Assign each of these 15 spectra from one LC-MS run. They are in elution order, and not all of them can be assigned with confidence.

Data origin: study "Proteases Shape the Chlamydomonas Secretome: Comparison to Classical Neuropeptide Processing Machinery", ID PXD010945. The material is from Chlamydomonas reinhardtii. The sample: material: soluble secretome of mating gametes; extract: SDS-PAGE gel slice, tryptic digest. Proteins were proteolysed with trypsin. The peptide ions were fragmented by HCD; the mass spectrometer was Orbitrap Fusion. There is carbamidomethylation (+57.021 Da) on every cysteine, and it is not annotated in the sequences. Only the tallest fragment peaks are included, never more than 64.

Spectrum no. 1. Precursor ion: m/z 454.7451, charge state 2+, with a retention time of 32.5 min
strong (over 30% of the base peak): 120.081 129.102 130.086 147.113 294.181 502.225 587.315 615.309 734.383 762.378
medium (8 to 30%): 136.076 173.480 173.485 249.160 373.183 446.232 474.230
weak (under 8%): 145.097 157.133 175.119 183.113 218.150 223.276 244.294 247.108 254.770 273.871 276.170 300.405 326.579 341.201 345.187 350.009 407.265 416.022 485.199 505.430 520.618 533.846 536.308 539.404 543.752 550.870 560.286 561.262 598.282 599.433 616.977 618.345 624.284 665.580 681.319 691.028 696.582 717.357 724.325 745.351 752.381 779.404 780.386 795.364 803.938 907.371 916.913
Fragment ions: 120.081: immonium F; 129.102: y1-18; 130.086: y1-17; 147.113: y1; 276.170: y2-18; 294.181: y2; 345.187: a3; 373.183: b3; 407.265: y3; 446.232: prec-17^2+; 474.230: a4; 485.199: b4-17; 502.225: b4; 536.308: y4; 587.315: a5; 598.282: b5-17; 615.309: b5; 734.383: a6; 745.351: b6-17; 752.381: y6; 762.378: b6
Ranking: {"RSEEIFK": "99%"}
Modified residues: none
Share of listed intensity explained: 76%
Cleavages seen: 5 of 6
Protein match: Glutamate-1-semialdehyde 2,1-aminomutase, chloroplastic (GSA, Q39566)
Location: 41-47
Observed mass: 907.476 Da

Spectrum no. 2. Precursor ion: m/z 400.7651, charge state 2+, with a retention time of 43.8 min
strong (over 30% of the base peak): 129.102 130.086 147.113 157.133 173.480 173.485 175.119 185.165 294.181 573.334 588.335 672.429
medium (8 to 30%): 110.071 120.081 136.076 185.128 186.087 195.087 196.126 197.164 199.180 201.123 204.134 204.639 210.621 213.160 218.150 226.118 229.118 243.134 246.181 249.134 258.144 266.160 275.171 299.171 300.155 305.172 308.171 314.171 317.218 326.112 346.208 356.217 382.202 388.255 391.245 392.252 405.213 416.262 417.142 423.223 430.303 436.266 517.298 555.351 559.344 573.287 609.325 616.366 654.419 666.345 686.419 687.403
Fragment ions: 129.102: y1-18; 130.086: y1-17; 147.113: y1; 246.181: y2; 317.218: y3; 392.252: prec-17^2+; 430.303: y4; 555.351: b5; 559.344: y5; 654.419: b6; 672.429: y6
Ranking: {"KLELAVK": "95%"}
Modified residues: none
Share of listed intensity explained: 23%
Cleavages seen: 6 of 6
Protein match: Peptidyl-prolyl cis-trans isomerase CYP38-like PsbQ-like domain-containing protein (CHLRE_06g303300v5, A8INE5)
Location: 153-159
Observed mass: 799.516 Da
Probable co-eluting peptide: KHGIPGSVEFK [z=3] - 266.160: b2; 294.181: y2; 423.223: y3; 436.266: b4; 609.325: y5; 666.345: y6

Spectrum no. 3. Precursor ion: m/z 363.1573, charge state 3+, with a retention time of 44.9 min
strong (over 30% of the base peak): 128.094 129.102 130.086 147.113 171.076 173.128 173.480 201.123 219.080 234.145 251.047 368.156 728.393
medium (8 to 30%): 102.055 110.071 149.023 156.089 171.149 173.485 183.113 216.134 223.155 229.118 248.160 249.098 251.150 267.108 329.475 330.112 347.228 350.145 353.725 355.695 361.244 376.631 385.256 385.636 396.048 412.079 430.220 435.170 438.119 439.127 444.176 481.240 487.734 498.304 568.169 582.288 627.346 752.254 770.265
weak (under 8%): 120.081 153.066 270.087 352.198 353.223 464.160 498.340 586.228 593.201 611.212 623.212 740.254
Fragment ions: -
Ranking: not identified
Observed mass: 1086.450 Da

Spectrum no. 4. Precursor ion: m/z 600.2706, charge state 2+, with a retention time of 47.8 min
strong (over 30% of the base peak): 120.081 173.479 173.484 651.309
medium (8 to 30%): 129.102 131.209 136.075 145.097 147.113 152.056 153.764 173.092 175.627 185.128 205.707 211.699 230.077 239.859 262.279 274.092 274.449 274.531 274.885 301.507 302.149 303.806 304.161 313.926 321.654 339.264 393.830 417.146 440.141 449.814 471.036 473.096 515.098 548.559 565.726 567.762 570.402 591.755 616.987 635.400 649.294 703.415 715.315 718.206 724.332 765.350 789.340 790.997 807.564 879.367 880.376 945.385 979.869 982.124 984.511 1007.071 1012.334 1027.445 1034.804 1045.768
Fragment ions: -
Ranking: not identified
Observed mass: 1198.527 Da

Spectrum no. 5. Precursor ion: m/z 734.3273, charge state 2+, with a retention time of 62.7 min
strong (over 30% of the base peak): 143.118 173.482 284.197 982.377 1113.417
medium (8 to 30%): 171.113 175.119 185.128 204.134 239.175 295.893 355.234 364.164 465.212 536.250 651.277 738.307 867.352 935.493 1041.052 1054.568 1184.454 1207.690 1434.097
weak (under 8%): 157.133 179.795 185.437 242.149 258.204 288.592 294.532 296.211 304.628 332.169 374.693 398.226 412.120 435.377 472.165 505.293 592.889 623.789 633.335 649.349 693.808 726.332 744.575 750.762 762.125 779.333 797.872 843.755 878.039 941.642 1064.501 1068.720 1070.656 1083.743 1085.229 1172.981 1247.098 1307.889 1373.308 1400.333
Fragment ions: 332.169: b3; 651.277: y5; 779.333: y6
Ranking: {"MSLEDLQNQM(ox)DK": "35%"}
Observed mass: 1466.640 Da

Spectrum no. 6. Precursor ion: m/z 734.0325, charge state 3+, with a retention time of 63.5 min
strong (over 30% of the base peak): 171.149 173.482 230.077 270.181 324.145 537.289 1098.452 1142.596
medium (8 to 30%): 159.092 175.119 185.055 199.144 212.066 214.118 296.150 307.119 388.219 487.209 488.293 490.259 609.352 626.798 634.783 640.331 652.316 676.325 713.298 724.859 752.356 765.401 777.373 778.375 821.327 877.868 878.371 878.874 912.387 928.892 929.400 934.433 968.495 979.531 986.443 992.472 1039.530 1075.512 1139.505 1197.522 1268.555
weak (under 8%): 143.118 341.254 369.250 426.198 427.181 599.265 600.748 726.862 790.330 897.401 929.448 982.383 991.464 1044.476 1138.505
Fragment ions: 388.219: y4; 652.316: y13^2+; 934.433: y9; 968.495: b10; 1039.530: b11; 1044.476: y10-18
Ranking: {"AQFVHSGGLAAVQQM(ox)AEAPGSK": "60%"}
Observed mass: 2199.076 Da
Probable co-eluting peptide: WHYTIIDAPGHR [z=2] - 175.119: y1; 324.145: b2; 487.209: b3; 537.289: y5; 765.401: y7; 929.448: b7; 979.531: y9; 1142.596: y10

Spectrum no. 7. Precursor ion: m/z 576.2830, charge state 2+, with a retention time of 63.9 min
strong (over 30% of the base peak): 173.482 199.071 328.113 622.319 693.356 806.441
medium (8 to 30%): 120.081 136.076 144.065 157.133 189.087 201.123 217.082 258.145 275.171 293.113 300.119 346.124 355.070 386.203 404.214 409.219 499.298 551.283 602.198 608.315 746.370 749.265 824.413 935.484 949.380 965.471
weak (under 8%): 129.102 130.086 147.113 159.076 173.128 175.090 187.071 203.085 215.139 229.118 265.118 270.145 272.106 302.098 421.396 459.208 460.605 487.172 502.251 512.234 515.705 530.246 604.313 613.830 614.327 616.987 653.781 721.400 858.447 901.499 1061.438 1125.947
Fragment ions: -
Ranking: not identified
Observed mass: 1150.551 Da

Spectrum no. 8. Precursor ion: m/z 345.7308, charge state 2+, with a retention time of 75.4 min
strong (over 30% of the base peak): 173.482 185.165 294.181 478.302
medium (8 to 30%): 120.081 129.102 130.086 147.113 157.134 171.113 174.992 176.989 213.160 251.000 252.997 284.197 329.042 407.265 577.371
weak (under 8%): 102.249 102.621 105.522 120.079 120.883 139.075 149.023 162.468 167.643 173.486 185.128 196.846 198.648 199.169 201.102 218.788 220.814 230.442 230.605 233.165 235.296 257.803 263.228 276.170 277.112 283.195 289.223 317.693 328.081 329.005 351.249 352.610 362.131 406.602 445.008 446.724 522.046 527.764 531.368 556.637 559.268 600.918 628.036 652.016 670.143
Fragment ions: -
Ranking: not identified
Observed mass: 689.447 Da

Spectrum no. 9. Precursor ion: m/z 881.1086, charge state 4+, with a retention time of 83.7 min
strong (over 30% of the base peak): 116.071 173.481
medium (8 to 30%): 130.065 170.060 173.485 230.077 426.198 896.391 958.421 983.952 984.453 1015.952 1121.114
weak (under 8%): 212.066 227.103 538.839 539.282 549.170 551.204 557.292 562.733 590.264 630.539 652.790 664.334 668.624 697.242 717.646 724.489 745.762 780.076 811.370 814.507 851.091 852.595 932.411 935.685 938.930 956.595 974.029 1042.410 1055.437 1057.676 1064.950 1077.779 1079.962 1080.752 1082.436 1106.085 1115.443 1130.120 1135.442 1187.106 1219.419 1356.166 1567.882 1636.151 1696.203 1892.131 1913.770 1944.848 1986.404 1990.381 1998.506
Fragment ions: -
Ranking: none found
Observed mass: 3520.405 Da

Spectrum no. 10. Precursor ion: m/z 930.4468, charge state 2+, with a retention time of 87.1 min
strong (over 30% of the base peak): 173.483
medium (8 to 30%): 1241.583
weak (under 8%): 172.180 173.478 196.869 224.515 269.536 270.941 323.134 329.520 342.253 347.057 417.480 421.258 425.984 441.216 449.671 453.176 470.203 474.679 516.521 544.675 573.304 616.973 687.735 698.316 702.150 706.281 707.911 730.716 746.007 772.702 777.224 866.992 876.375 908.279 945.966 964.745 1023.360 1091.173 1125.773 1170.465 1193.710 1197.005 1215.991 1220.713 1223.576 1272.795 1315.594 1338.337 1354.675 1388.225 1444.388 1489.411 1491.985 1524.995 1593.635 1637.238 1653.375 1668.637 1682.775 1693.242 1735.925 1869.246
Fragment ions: -
Ranking: no reliable match
Observed mass: 1858.879 Da

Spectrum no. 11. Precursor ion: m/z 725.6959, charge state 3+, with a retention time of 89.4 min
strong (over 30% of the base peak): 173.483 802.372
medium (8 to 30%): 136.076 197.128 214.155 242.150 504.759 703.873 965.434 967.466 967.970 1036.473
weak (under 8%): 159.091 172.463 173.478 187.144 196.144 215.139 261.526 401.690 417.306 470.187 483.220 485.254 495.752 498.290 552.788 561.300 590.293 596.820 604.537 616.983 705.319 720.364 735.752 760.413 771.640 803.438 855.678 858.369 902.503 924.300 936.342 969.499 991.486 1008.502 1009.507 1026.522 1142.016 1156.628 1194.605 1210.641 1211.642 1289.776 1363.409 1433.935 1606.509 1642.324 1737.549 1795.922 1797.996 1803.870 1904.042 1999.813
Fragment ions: 136.076: immonium Y; 159.091: immonium W; 214.155: a2; 242.150: b2; 401.690: y7^2+; 470.187: PDEGA internal; 483.220: y8^2+; 504.759: b9-18^2+; 561.300: b10-18^2+; 590.293: y5; 596.820: b11-18^2+; 705.319: y6; 802.372: y7; 965.434: y8; 967.466: y17^2+; 967.970: y17^2+ isotope; 1008.502: b9-18; 1009.507: b9-18 isotope; 1026.522: b9; 1036.473: y9; 1210.641: b11; 1211.642: b11 isotope
Ranking: {"QLPDRDSITIAYPDEGAWK": "90%"}
Modified residues: none
Share of listed intensity explained: 43%
Cleavages seen: 7 of 18
Protein match: ribose-phosphate diphosphokinase (CHLRE_09g394550v5, A0A2K3DD97)
Location: 197-215
Observed mass: 2174.066 Da

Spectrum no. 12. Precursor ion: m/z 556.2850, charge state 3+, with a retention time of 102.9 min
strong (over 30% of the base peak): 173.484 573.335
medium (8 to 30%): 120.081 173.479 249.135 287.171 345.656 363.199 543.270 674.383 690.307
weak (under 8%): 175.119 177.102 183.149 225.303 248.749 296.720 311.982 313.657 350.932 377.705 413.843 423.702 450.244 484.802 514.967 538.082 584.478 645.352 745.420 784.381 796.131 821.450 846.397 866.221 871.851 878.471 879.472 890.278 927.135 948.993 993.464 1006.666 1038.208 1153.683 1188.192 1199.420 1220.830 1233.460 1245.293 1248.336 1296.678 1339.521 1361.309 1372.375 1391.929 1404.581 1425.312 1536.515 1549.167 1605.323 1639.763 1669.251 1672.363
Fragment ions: -
Ranking: none found
Observed mass: 1665.833 Da

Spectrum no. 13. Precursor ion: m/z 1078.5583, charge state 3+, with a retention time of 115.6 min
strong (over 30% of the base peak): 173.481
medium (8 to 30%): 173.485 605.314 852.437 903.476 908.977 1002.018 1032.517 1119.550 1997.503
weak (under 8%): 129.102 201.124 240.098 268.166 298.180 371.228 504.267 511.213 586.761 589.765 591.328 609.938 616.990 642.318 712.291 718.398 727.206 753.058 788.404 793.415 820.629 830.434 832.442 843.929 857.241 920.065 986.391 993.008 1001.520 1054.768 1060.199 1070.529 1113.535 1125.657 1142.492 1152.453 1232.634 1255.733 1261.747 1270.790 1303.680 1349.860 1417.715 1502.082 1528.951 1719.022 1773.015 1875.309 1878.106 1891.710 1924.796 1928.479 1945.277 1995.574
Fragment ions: 129.102: y1-18; 268.166: b3-18; 371.228: y3-18; 504.267: y4; 605.314: y5; 718.398: y6; 788.404: b15^2+; 832.442: y7; 843.929: b16-17^2+; 852.437: b16^2+; 903.476: y8; 908.977: b17^2+; 993.008: b19-17^2+; 1001.520: b19^2+; 1002.018: b19^2+ isotope; 1032.517: y9; 1119.550: y10; 1232.634: y11; 1303.680: y12; 1417.715: y13
Ranking: {"LTAFKPFPSAADSLEQINAISEANLTDELK": "90%"}
Modified residues: none
Share of listed intensity explained: 32%
Cleavages seen: 12 of 29
Protein match: Nucleolar protein 56 (CHLRE_12g525200v5, A0A2K3D4E7)
Location: 47-76
Observed mass: 3232.653 Da

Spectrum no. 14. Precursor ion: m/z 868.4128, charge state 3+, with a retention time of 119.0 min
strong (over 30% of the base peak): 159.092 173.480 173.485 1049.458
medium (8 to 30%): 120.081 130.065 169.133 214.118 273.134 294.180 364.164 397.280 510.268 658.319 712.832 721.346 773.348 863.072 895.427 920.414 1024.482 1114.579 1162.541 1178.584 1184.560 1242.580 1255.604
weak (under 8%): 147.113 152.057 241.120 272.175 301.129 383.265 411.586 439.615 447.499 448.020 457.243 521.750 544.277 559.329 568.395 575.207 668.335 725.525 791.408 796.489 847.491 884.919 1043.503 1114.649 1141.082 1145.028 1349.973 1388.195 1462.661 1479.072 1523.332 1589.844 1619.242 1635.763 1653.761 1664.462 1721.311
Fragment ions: -
Ranking: unknown
Observed mass: 2602.217 Da

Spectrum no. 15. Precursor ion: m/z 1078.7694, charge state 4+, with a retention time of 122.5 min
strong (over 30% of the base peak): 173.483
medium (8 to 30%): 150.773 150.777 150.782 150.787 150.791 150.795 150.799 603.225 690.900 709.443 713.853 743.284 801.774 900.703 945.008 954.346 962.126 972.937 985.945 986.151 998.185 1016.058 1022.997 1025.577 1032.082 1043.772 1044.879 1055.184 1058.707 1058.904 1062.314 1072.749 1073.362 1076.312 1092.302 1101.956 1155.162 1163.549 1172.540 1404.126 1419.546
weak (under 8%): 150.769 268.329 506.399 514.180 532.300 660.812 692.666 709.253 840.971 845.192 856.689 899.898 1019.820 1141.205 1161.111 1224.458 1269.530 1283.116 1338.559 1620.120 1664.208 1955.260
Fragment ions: -
Ranking: no peptide assigned
Observed mass: 4311.048 Da